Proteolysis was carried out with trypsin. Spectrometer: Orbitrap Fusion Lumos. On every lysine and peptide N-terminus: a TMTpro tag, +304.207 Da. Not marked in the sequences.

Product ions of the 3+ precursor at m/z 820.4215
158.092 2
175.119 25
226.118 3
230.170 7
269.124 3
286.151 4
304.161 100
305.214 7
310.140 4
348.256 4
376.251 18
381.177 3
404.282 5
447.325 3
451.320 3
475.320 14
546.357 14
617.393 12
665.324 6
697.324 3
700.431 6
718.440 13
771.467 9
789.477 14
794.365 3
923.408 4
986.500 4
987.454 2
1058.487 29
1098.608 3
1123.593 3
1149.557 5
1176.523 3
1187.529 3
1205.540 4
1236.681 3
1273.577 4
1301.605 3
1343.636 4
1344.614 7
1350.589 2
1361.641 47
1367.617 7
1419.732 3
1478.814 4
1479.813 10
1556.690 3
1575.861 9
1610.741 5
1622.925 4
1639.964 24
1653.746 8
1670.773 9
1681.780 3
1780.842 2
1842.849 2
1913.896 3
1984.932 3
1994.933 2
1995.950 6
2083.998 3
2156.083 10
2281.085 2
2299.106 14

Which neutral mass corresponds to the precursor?
In daltons, 2458.243, from (m/z − 1.00728) × 3.

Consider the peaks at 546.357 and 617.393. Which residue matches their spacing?
Gap of 71.036 observed, consistent with residue mass 71.037 for alanine (A).

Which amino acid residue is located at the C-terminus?
R = arginine.

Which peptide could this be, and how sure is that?
AVAATAPPDAPNREEVFDER
Estimated probability: 0.99
Other possibilities: none in contention

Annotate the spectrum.
304.161 y2; 1361.641 y11; 175.119 y1; 376.251 b1; 546.357 b3; 789.477 b6; 475.320 b2; 718.440 b5; 617.393 b4; 2156.083 b18; 1670.773 y14; 771.467 b6-H2O; 1653.746 y14-NH3; 1344.614 y11-NH3; 305.214 intact tag; 700.431 b5-H2O; 665.324 y5; 348.256 a1; 310.140 int. PPD; 286.151 y2-H2O; 1273.577 y10-NH3; 923.408 y7; 1343.636 y11-H2O; 1556.690 y13-NH3; 1098.608 b9; 1176.523 y9-NH3; 1984.932 y18; 794.365 y6; 381.177 int. APPD; 2083.998 y19; 1913.896 y17; 447.325 a2; 158.092 y1-NH3; 1842.849 y16

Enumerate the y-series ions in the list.
y1, y2, y5, y6, y7, y11, y14, y16, y17, y18 and y19.

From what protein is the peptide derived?
Vinculin (Vcl, Q64727), residues 610 to 629.

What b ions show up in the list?
b1, b2, b3, b4, b5, b6, b9 and b18.